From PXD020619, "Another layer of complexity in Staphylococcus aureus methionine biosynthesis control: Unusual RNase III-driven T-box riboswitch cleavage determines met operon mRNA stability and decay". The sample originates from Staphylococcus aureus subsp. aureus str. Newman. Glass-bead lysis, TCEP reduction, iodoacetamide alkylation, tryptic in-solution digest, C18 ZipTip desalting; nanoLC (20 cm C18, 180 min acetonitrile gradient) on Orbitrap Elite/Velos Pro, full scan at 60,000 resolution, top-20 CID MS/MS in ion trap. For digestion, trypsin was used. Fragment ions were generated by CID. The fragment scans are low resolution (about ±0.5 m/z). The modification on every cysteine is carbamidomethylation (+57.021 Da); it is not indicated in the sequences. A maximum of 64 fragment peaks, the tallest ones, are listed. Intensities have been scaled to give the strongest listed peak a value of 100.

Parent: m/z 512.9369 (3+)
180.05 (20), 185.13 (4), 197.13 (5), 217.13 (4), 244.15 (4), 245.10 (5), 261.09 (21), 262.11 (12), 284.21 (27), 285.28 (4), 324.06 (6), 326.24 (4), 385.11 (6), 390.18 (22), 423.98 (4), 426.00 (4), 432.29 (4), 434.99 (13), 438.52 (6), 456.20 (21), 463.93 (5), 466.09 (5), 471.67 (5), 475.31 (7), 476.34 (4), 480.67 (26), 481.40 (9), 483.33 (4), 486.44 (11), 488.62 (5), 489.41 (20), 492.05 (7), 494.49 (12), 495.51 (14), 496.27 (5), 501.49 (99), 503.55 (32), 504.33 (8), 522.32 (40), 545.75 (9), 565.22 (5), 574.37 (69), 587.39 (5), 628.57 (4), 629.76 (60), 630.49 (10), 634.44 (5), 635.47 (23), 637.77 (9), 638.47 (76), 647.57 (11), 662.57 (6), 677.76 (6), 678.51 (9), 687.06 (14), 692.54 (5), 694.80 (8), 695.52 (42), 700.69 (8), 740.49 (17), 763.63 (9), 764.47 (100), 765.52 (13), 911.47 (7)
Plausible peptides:
1. FNQGINTDGDALK[+8.0142]K[+8.0142] | 0.99
Formula: C53[13C]12H105N15[15N]4O23; Error: -1.7 ppm; Source protein: 5-methyltetrahydrofolate-homocysteine methyltransferase (metH, A0A0H3KAS5); Residues: 445-458; Organism: Staphylococcus aureus
Peak assignments: {"y4": 475.31, "y6": 647.57, "y8++": 432.29, "y9++": 489.41, "y10++": 545.75, "y11++": 574.37, "y12++": 638.47, "y13++": 695.52, "b3": 390.18, "b2-H2O": 244.15, "b2-NH3": 245.10}